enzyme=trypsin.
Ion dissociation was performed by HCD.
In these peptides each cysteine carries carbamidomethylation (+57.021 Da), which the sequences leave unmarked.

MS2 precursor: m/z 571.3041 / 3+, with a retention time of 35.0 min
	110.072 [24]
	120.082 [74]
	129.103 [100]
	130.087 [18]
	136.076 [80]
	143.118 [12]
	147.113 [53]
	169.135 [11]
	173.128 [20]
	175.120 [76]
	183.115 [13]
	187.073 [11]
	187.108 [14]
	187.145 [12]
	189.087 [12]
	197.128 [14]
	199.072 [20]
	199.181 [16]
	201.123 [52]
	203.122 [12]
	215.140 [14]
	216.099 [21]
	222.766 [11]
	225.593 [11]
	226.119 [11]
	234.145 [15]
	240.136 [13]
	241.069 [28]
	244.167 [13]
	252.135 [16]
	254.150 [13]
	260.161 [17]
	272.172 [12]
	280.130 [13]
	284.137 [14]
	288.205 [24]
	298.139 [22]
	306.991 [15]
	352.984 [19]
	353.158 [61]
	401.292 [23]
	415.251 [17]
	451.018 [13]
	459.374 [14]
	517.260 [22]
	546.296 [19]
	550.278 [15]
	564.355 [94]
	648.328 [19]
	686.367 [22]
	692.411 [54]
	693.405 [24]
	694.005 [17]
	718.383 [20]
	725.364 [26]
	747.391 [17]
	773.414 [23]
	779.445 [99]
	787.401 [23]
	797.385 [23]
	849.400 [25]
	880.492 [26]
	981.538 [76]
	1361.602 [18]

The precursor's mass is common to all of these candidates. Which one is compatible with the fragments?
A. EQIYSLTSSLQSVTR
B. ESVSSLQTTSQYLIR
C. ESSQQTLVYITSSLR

B: ESVSSLQTTSQYLIR. Per candidate, the matched b and y ions number 2 for A, 8 for B and 2 for C.

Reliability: firm, 99%
Annotation: 175.120: y1, 288.205: y2, 401.292: y3, 564.355: y4, 692.411: y5, 779.445: y6, 880.492: y7, 981.538: y8, 546.296: y9-H2O²⁺, 199.072: b2-H2O, 298.139: b3-H2O, 189.087: a2, 136.076: Imm-Y